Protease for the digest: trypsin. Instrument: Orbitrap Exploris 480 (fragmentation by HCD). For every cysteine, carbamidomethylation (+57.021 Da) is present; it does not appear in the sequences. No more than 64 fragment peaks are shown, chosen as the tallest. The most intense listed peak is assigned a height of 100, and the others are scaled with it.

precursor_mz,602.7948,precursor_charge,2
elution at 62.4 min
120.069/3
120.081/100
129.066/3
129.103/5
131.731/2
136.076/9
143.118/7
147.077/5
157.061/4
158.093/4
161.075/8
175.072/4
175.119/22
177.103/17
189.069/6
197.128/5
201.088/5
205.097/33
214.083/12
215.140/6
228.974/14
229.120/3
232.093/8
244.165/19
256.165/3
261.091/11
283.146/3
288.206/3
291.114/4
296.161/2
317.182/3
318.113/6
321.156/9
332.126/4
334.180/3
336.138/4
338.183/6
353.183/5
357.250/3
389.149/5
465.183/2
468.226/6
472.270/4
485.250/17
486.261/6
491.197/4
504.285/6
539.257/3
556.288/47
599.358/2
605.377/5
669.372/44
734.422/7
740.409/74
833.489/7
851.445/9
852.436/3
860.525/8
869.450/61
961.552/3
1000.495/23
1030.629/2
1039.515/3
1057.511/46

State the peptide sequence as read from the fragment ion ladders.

The precursor appears at m/z 602.7948 with charge 2+; its neutral mass is 1203.575 Da.

Start at 19.018 (water plus a proton) and follow the y series from the C-terminus:
y1 175.119: +156.101 = R
y2 338.183: +163.064 = Y
y3 485.250: +147.067 = F
y4 556.288: +71.038 = A
y5 669.372: +113.084 = L/I
y6 740.409: +71.037 = A
y7 869.450: +129.041 = E
y8 1000.495: +131.045 = M
y9 1057.511: +57.016 = G
Going from the last y ion to the whole peptide (MH+): 147.07 = F

b-ion series, N-terminus onward, starting at 1.007 (a proton):
b2 205.097: +204.090 = possibly F + G (order not shown)
b3 336.138: +131.041 = M
b4 465.183: +129.045 = E

Record: peptide FGMEALAFYR, matched; mass 1203.575 Da, calculated. The steps do not tell L from I, so the letters chosen there are not shown by the ladders.

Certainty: 99%
What each peak is: y1 175.12; y2 338.18; y3 485.25; y4 556.29; y5 669.37; y6 740.41; y7 869.45; y8 1000.50; y9 1057.51; b2 205.10; b3 336.14; b4 465.18; y1-NH3 158.09; y2-NH3 321.16; y3-NH3 468.23; y4-NH3 539.26; y7-H2O 851.45; a2 177.10; int. GM-CO 161.08; int. GM 189.07; int. EA 201.09; int. ALA 256.17; int. ME 261.09; int. GME 318.11; int. MEA 332.13; int. GMEA 389.15; imm(F) 120.08; imm(Y) 136.08